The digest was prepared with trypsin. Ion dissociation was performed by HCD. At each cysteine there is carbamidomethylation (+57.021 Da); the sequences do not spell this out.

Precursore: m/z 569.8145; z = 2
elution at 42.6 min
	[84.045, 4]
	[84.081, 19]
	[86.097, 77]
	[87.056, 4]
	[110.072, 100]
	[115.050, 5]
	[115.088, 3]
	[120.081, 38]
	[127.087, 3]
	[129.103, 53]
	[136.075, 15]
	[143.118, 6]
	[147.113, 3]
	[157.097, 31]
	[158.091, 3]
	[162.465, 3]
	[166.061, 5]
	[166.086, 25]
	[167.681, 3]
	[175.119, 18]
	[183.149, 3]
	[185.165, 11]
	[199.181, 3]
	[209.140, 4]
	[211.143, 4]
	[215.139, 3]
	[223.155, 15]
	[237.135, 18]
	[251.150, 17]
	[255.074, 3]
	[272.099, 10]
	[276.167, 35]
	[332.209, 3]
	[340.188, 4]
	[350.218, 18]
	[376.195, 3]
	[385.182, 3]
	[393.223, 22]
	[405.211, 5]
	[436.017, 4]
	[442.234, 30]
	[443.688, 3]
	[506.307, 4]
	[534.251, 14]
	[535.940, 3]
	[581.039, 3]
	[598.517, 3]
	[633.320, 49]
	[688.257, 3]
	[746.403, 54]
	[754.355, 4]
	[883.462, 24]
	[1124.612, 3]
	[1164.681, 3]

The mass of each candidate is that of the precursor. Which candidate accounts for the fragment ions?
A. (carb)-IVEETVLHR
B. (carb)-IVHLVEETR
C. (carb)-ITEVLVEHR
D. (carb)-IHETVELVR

Answer: B
Tally of matched b and y ions: 4 for A, 11 for B, 2 for C and 2 for D.

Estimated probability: 0.99
Ions assigned: 175.119 -> y1 +R, 276.167 -> y2 +T, 405.211 -> y3 +E, 534.251 -> y4 +E, 633.320 -> y5 +V, 746.403 -> y6 +L, 883.462 -> y7 +H, 442.234 -> y7(2+), 157.097 -> b1 +(carb)-I, 393.223 -> b3 +VH, 506.307 -> b4 +L, 158.091 -> y1-NH3, 129.103 -> a1, 209.140 -> int VH-CO, 223.155 -> int HL-CO, 237.135 -> int VH, 251.150 -> int HL, 350.218 -> int VHL, 84.045 -> imm. E-H2O, 86.097 -> imm. L/I, 110.072 -> imm. H